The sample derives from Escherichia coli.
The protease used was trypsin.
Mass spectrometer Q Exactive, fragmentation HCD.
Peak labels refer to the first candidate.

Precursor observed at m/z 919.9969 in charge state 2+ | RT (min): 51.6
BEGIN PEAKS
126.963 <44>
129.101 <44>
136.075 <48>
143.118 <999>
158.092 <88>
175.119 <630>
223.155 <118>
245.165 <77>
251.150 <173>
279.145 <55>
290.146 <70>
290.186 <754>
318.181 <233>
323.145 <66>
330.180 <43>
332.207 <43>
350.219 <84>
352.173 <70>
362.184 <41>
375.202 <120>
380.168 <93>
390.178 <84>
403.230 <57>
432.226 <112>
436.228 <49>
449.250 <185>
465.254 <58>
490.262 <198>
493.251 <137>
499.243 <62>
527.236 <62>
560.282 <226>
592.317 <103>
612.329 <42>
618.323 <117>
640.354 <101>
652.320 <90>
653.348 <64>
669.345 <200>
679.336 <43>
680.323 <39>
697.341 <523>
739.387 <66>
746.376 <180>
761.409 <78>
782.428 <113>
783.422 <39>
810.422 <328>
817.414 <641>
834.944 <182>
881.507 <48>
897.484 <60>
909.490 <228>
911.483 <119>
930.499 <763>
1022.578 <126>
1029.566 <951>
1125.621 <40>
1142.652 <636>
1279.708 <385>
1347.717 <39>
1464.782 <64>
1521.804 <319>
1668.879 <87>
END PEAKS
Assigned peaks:
175.119,y1
290.146,y2
403.230,y3
490.262,y4
618.323,y5
746.376,y6
817.414,y7
930.499,y8
1029.566,y9
1142.652,y10
1279.708,y11
640.354,y11++
1464.782,y13
1521.804,y14
761.409,y14++
1668.879,y15
834.944,y15++
318.181,b2
375.202,b3
432.226,b4
560.282,b5
697.341,b6
810.422,b7
909.490,b8
1022.578,b9
158.092,y1-NH3
1125.621,y10-NH3
679.336,b6-H2O
143.118,a1
290.186,a2
669.345,a6
782.428,a7
911.483,p-NH3++
223.155,internal HL-CO
251.150,internal HL
323.145,internal GQH
350.219,internal HLV
380.168,internal GGQH
390.178,internal FGGQ
436.228,internal GQHL
Sequences that fit: {"(cam)-LFGGQHLVIAQQSLDR": 0.90}
PTMs: carbamidomethylation on the N-terminus
Elemental formula: C81H131N25O24
Monoisotopic mass: 1837.9799 Da
Bonds covered: 15 of 15
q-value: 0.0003
Protein match: Probable ketoamine kinase YniA (yniA, P58065)
Protein positions: 267-282
Observed mass: 1837.979 Da
Order not shown by the fragments: none